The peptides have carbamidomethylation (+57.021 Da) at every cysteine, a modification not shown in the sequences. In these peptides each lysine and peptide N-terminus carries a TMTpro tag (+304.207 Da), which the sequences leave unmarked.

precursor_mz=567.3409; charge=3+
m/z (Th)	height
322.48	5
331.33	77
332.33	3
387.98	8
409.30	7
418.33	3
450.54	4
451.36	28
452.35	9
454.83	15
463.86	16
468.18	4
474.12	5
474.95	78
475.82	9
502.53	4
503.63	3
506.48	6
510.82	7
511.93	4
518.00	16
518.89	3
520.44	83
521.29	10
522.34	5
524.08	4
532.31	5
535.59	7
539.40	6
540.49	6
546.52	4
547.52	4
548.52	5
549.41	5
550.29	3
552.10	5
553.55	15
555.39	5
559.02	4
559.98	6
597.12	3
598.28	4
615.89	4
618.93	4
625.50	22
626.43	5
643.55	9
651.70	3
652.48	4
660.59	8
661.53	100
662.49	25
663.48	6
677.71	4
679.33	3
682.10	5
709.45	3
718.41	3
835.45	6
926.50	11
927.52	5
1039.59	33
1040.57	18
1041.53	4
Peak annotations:
mz,ion
331.33,y3²⁺
387.98,y4²⁺
451.36,y1
452.35,y1 M+1
454.83,b5-H2O²⁺
463.86,b5²⁺
520.44,b6²⁺
532.31,b2
625.50,b8²⁺
643.55,y3-H2O
661.53,y3
662.49,y3 M+1
679.33,b3
926.50,b5
927.52,b5 M+1
1039.59,b6
1040.57,b6 M+1
Putative peptide: NIFSCLPLK
ID confidence: confident, 98%
Elemental formula: C66[13C]14H132N14[15N]4O19S; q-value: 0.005; Protein match: Epoxide hydrolase 4 (EPHX4, Q8IUS5); Protein positions: 283-291; Species: Homo sapiens; Neutral mass: 1699.001 Da; Order not fixed by the main ion series: N1-I2, S4-C5, P7-L8

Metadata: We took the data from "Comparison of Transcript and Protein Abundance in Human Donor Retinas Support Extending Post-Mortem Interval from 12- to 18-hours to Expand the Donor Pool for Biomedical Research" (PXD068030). The sample originates from Homo sapiens. Experimental condition: material: retina (macular punch inferior to fovea); mixed in multiplex: post-mortem interval 12 h and 18 h, 7 donors; fraction: high pH fraction 40% acetonitrile. Digestion: trypsin. Measured on Orbitrap Eclipse (CID). MS2 resolution: low (0.5 m/z tolerance).